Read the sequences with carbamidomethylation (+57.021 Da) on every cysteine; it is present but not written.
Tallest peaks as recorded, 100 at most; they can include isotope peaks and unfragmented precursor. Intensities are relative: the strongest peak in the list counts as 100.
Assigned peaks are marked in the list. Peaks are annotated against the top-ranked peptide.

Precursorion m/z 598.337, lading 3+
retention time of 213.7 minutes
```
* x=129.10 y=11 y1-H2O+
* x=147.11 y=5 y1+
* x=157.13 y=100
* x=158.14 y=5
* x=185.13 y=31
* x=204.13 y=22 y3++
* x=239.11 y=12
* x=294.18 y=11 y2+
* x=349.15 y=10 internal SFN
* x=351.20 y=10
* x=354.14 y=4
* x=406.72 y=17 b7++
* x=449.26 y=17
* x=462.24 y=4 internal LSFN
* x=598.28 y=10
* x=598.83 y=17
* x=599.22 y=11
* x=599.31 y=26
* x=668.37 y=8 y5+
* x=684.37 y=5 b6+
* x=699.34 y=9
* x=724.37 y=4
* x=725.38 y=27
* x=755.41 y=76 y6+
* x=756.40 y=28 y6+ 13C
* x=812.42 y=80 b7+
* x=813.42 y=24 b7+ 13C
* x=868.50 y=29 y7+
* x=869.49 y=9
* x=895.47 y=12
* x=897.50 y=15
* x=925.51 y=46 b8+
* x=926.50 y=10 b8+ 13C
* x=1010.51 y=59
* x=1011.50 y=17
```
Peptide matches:
- LGIRDEQLLSFNLFK (99%)
Elemental formula: C83H133N21O23
Calculated monoisotopic mass: 1791.9883 Da
Matched intensity: 49%
Bond coverage: 8 of 14
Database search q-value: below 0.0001
Precursor neutral mass: 1791.989 Da
Residues the ladder does not order: L1-E6, F11-N12

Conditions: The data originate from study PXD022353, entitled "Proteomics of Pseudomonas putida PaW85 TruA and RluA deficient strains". The sample comes from Pseudomonas putida KT2440. Sample details: strain: PaW85 (KT2440 isogenic); material: whole cells; genotype: rluA deletion; medium: M9 glucose + casamino acids; time: mid-log phase. The peptides result from digestion with trypsin. Run on LTQ Orbitrap XL.